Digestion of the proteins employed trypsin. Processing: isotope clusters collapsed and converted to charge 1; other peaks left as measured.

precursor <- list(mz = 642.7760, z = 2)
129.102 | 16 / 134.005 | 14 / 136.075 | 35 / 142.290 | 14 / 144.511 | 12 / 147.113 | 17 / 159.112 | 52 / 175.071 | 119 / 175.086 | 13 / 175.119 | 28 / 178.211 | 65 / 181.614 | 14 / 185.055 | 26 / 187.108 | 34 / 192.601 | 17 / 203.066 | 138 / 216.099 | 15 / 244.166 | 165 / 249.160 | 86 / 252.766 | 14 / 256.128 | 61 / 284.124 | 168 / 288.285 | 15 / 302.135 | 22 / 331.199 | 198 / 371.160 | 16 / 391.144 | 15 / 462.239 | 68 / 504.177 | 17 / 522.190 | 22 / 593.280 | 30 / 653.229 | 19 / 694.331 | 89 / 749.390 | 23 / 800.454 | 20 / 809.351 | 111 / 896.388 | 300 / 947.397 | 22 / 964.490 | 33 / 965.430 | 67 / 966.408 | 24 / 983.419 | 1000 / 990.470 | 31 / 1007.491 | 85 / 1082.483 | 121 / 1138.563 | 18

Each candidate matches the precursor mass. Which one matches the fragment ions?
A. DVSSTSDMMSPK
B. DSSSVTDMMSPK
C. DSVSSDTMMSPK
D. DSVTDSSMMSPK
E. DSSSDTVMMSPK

C

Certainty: 99%
Fragment matches:
mz,ion
983.419,y9
896.388,y8
331.199,y3
284.124,b3-H2O
244.166,y2
203.066,b2
1082.483,y10
175.071,a2
809.351,y7
694.331,y6
462.239,y4
159.112,SV-CO internal
187.108,SV internal
593.280,y5
185.055,b2-H2O
302.135,b3
147.113,y1
371.160,b4-H2O
129.102,y1-H2O
391.144,SSDT internal